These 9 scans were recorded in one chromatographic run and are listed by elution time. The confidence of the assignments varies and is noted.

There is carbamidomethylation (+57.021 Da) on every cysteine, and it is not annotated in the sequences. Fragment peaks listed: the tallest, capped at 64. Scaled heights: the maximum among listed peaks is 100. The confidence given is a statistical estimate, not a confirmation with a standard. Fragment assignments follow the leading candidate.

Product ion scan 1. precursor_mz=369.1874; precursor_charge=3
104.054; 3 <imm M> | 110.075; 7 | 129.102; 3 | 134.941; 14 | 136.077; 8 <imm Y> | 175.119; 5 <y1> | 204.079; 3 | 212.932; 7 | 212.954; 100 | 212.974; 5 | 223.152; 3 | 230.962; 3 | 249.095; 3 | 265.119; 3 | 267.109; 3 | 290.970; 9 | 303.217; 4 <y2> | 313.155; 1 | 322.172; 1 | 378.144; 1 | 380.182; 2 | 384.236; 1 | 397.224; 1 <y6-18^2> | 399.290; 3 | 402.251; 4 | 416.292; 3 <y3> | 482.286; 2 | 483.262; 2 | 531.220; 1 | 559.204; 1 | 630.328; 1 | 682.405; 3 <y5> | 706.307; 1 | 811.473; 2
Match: MYEEHLKR
Confidence in the match: 0.55
Also possible: another sequence or form 0.45

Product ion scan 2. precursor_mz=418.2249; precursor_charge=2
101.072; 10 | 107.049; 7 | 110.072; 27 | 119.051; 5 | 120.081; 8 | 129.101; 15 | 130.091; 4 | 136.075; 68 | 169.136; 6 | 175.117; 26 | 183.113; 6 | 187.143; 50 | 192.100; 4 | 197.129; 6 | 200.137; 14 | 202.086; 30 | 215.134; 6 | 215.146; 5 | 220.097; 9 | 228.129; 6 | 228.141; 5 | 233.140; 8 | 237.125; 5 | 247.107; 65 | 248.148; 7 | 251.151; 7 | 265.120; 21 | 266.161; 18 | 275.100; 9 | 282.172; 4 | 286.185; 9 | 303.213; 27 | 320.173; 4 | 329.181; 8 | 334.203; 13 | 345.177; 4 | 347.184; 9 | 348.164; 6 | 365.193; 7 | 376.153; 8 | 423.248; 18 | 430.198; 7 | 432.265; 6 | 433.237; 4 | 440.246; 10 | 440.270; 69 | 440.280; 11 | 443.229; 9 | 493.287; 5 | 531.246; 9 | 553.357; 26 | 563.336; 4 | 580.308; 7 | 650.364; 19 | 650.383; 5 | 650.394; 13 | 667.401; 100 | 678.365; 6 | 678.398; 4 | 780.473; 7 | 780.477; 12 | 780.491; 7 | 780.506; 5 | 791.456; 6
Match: unidentified

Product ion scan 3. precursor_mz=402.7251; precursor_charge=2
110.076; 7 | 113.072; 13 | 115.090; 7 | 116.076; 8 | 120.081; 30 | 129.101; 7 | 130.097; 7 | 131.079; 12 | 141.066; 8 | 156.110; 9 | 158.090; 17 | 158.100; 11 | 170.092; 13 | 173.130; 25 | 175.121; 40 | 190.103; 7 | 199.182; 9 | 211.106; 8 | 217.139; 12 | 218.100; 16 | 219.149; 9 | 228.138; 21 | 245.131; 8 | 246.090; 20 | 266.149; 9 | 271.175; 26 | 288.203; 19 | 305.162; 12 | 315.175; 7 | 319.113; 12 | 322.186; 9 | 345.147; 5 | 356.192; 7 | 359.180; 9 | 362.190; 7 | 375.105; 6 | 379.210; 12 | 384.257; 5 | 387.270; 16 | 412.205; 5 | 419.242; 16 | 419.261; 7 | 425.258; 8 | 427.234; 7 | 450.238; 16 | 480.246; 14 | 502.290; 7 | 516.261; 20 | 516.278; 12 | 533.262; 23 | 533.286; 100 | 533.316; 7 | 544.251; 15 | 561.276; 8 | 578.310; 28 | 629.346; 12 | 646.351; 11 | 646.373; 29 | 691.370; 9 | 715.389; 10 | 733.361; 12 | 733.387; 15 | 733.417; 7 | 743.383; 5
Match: unidentified

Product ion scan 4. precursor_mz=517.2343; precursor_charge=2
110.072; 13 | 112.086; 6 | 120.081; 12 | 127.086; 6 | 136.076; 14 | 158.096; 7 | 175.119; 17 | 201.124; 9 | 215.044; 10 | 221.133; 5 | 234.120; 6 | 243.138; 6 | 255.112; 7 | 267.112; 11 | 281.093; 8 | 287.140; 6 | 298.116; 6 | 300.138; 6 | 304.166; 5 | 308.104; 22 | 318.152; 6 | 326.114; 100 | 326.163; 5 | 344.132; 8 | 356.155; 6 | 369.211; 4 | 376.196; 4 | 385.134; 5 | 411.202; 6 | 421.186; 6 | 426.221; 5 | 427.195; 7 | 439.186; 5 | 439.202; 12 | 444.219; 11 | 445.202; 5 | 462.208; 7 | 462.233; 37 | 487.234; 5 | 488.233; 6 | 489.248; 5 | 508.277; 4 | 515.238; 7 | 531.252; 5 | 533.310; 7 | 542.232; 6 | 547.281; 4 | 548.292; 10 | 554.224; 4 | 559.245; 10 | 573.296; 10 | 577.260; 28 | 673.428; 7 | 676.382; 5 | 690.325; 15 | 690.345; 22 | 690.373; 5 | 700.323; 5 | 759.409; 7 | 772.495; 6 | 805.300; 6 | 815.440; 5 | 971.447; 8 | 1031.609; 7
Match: not identified

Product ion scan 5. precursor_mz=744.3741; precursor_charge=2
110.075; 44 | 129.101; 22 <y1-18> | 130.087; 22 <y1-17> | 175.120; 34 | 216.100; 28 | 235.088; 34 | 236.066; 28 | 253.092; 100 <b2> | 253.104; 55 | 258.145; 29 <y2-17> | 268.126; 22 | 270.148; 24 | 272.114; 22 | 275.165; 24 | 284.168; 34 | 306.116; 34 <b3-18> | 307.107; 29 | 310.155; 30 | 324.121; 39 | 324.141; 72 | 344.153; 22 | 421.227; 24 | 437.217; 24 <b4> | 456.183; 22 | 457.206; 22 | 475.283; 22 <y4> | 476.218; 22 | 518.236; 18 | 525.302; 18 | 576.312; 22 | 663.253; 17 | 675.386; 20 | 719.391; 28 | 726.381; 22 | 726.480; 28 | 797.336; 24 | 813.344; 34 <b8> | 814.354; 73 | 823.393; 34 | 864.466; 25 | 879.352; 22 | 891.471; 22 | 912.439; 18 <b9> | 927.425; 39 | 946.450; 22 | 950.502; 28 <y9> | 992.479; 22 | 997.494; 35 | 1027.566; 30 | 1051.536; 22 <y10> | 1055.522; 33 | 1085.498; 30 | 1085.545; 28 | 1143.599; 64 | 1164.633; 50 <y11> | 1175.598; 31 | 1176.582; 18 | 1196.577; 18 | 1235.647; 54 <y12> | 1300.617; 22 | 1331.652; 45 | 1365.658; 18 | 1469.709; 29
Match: DHAITSGMVTSLQK
Confidence in the match: 0.99
Also possible: none close
Modified residues: none

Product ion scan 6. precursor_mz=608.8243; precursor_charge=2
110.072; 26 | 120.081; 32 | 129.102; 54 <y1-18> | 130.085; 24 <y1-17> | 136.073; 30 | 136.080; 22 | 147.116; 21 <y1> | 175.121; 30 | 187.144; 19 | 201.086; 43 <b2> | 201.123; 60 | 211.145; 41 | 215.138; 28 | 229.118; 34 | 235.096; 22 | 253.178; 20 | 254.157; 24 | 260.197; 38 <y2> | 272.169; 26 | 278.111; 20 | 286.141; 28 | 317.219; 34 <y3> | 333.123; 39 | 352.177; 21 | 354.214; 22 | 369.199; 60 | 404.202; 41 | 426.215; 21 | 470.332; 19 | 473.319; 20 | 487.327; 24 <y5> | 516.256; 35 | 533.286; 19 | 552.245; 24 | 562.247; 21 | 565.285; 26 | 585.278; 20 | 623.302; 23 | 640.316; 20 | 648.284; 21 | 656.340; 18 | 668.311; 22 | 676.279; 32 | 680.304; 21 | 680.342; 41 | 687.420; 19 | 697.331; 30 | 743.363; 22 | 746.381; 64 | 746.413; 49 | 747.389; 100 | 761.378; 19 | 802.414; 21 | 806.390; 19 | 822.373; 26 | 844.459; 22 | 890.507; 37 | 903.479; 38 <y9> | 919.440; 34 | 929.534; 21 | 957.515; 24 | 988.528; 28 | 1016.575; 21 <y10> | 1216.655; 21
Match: AEITDAEGLGLK
Confidence in the match: 0.85
Also possible: another sequence or form 0.15
Modified residues: none

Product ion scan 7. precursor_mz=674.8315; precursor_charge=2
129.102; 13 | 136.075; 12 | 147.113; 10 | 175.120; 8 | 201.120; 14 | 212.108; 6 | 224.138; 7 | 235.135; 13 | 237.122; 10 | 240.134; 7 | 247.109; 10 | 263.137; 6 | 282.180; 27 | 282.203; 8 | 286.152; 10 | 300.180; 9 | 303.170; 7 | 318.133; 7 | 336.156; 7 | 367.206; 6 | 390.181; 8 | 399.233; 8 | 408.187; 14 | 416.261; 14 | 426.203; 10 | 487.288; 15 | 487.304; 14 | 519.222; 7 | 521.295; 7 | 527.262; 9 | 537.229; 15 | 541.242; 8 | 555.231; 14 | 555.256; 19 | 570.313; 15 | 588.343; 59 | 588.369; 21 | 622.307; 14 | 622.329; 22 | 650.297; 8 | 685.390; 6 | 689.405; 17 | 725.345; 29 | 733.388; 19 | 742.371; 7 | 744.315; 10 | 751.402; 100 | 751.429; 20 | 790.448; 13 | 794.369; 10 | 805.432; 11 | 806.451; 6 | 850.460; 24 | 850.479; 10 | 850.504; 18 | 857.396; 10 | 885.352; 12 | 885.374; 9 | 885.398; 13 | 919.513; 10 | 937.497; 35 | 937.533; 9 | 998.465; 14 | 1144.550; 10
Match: no peptide assigned

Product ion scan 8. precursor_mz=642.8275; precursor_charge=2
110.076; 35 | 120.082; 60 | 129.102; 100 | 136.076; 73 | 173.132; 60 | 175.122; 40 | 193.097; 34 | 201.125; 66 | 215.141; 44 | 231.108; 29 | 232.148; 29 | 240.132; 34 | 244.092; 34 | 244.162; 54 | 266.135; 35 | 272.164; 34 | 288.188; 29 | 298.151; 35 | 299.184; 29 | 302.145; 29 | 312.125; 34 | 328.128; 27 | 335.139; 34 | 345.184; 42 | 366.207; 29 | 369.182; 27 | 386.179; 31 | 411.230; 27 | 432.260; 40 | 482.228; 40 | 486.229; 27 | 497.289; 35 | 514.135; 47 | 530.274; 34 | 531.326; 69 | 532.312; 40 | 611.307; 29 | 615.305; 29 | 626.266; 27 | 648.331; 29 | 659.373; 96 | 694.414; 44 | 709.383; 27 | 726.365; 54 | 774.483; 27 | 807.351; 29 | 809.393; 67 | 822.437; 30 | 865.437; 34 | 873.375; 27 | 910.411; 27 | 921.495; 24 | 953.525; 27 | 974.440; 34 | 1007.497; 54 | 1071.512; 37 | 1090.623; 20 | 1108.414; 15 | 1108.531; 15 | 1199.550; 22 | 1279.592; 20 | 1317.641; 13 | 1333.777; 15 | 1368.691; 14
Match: unidentified

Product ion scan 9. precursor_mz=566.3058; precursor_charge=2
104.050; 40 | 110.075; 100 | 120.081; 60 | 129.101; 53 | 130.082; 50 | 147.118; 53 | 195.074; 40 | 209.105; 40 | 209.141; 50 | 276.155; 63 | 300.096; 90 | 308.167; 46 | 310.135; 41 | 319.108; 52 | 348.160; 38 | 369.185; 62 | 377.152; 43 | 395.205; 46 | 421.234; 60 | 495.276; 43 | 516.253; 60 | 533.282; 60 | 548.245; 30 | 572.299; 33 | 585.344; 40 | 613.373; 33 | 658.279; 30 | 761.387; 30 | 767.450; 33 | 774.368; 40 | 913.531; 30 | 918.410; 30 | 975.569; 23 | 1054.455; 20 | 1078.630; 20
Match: unknown

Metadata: The biological source of the sample is Mus musculus. Sample conditions: material: testis; genotype: PRSS37-EGFP knock-in heterozygous; extract: anti-GFP immunoprecipitation. Protein digestion was performed with trypsin. MS instrument: TripleTOF 5600.